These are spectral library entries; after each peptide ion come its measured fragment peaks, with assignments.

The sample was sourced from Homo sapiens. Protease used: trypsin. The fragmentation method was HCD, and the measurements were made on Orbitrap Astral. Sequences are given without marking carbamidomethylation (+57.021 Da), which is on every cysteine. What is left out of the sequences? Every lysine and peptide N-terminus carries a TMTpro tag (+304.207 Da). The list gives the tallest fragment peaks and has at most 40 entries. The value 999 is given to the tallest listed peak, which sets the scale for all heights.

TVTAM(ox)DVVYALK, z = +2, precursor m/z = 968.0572
110.071 = 301
230.168 = 488
263.068 = 189 (int. M(ox)D)
305.212 = 266 (tag ion)
322.245 = 162
362.233 = 195
406.263 = 845 (b1)
438.239 = 218
451.320 = 999 (y1)
470.239 = 425
477.334 = 280 (a2)
505.331 = 809 (b2)
564.408 = 793 (y2)
569.339 = 234
578.387 = 172 (a3)
606.379 = 725 (b3)
635.439 = 681 (y3)
659.404 = 275 (b4-H2O)
677.417 = 438 (b4)
798.500 = 865 (y4)
824.446 = 228 (b5)
853.503 = 206
869.936 = 210
875.478 = 880 (b6-CH4SO)
897.575 = 257 (y5)
935.952 = 162
936.059 = 376 (parent-CH4SO++)
939.477 = 391 (b6)
952.577 = 215
974.547 = 665 (b7-CH4SO)
1073.609 = 666 (b8-CH4SO)
1089.044 = 188
1111.649 = 159
1137.612 = 182 (b8)
1156.657 = 224
1194.704 = 256 (y8-CH4SO)
1236.678 = 559 (b9-CH4SO)
1366.782 = 297 (y10-CH4SO)
1697.994 = 165
1710.014 = 396
Confidence: very high, 99%